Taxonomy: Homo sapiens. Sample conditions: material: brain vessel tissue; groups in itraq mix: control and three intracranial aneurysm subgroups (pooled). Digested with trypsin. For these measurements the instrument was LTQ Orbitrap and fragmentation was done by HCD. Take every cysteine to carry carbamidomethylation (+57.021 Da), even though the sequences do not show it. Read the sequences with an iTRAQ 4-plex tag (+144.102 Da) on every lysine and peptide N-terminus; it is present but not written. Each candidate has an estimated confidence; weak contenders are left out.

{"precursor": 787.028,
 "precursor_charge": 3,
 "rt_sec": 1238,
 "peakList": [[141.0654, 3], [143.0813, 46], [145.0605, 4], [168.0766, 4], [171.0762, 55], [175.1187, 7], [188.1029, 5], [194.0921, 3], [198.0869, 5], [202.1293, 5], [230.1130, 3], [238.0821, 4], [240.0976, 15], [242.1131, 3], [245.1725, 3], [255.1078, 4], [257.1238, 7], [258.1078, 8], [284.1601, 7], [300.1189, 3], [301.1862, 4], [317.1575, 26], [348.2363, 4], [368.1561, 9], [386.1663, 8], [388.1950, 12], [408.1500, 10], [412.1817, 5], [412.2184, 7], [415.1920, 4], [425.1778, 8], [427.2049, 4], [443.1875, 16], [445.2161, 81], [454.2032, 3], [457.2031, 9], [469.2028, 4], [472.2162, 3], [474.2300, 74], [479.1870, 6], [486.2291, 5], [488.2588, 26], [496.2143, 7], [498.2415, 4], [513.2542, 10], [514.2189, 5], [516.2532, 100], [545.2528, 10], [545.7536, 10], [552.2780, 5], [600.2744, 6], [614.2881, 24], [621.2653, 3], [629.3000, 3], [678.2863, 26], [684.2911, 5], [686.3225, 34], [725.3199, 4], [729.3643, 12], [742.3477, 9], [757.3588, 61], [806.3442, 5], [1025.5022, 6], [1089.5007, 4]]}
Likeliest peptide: GDAGAP(ox)GAP(ox)GSQGAP(ox)GLQGM(ox)P(ox)GER
Posterior probability: 75%
Ions assigned:
143.0813: int(P(ox)G-CO)
145.0605: int(GS)
171.0762: int(P(ox)G)
175.1187: y(1)
202.1293: b(1)
240.0976: int(P(ox)GS-H2O)
242.1131: int(GAP(ox))
257.1238: int(QGA)
258.1078: int(P(ox)GS)
284.1601: int(P(ox)GL)
300.1189: int(P(ox)GE)
317.1575: b(2)
386.1663: int(P(ox)GSQ)
388.1950: b(3)
412.1817: int(P(ox)GAP(ox)G)
412.2184: int(P(ox)GLQ)
427.2049: b(4)-H2O
443.1875: int(P(ox)GSQG)
445.2161: b(4)
457.2031: y(4)-NH3
474.2300: y(4)
488.2588: a(5)
498.2415: b(5)-H2O
513.2542: y(10)-CH4SO++
516.2532: b(5)
545.2528: y(10)++
545.7536: y(10)++ iso1
600.2744: y(12)-H2O++
614.2881: y(6)-CH4SO
621.2653: y(5)
629.3000: b(6)
678.2863: y(6)
686.3225: b(7)
729.3643: a(8)
742.3477: y(7)-CH4SO
757.3588: b(8)
806.3442: y(7)
1025.5022: y(10)-CH4SO
1089.5007: y(10)